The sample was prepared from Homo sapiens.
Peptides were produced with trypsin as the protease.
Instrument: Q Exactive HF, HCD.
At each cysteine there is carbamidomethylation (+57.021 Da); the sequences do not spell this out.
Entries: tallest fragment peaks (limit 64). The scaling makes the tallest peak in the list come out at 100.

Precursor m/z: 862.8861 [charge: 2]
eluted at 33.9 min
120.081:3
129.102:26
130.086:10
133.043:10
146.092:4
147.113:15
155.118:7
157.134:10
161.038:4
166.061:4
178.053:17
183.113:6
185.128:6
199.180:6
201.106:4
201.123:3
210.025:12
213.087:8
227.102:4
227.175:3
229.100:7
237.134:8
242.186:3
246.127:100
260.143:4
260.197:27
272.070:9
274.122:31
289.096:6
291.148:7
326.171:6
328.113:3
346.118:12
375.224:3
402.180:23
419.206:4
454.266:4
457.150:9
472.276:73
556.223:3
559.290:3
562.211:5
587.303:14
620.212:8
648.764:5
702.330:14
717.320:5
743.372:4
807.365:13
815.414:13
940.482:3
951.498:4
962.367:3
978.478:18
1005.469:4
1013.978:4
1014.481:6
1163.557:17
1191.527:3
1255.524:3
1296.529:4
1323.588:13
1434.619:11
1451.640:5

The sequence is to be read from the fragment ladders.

The neutral mass calculated from the precursor m/z 862.8861 and charge 2+ is 1723.758 Da.

Start at 19.018 (water plus a proton) and follow the y series from the C-terminus:
y1 147.113: +128.095 = K
y2 260.197: +113.084 = L/I
y3 375.224: +115.027 = D
y4 472.276: +97.052 = P
y5 587.303: +115.027 = D
y6 702.330: +115.027 = D
y7 815.414: +113.084 = L/I
y8 978.478: +163.064 = Y
y10 1163.557: +185.079 = a gap, perhaps A + N, or G + Q
y11 1323.588: +160.031 = C(+57.02)
y12 1451.640: +128.052 = Q
MH+ - last y ion: 273.12 = a gap, perhaps C(+57.02) + L/I, or S + W

b ions, from the N-terminus, starting at a proton (1.007):
b2 274.122: +273.115 = a gap, perhaps C(+57.02) + L/I, or S + W
b3 402.180: +128.058 = Q
b4 562.211: +160.031 = C(+57.02)

These singly charged ions give only part of the sequence: <273.115>QC<185.079>YLDDPDLK. Read L as L or I.

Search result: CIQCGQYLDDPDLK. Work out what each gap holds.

C[Carbamidomethyl]I weighs 273.115, for the gap of 273.115.
GQ weighs 185.080, for the gap of 185.079.
Peptide mass: 1723.755 Da (calculated).

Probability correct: 0.99
Peak identities: y1-H2O = 129.102, y1-NH3 = 130.086, a1 = 133.043, y1 = 147.113, DP internal = 213.087, y2-H2O = 242.186, a2 = 246.127, y2 = 260.197, b2 = 274.122, QC internal = 289.096, PDL internal = 326.171, DDP internal = 328.113, QCG internal = 346.118, y3 = 375.224, b3 = 402.180, y4-H2O = 454.266, y4 = 472.276, b4 = 562.211, y5 = 587.303, y6 = 702.330, y12-H2O 2+ = 717.320, y7 = 815.414, y8 = 978.478, y10 = 1163.557, y11 = 1323.588, y12-NH3 = 1434.619, y12 = 1451.640